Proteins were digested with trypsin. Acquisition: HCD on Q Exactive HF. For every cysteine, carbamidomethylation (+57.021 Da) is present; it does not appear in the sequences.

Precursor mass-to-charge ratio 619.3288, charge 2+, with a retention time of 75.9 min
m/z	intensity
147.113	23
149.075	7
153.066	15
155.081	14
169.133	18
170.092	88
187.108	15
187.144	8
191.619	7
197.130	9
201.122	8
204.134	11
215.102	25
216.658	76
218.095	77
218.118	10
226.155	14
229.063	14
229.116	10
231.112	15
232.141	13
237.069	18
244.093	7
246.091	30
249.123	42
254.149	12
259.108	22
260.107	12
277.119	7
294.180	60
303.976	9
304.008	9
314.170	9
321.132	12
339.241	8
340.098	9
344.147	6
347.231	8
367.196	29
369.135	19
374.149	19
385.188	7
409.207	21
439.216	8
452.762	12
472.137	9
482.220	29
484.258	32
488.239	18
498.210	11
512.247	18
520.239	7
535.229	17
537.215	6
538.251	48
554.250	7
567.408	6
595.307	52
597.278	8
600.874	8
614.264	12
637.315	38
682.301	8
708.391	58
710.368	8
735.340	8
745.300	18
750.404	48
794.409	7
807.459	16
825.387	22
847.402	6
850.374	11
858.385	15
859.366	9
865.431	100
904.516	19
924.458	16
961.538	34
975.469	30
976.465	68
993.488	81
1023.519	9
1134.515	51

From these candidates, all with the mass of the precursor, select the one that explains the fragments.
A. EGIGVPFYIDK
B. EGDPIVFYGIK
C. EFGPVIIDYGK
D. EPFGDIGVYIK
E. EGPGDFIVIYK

C (EFGPVIIDYGK). b and y ion matches: 1 for A, 1 for B, 11 for C, 2 for D and 1 for E.

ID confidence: secure, 99%
Fragment assignments:
147.11: y1
187.11: y2-NH3
204.13: y2
249.12: a2
254.15: internal GPV
259.11: b2-H2O
277.12: b2
367.20: y3
452.76: y8^2
482.22: y4
512.25: b5-H2O
595.31: y5
708.39: y6
807.46: y7
904.52: y8
961.54: y9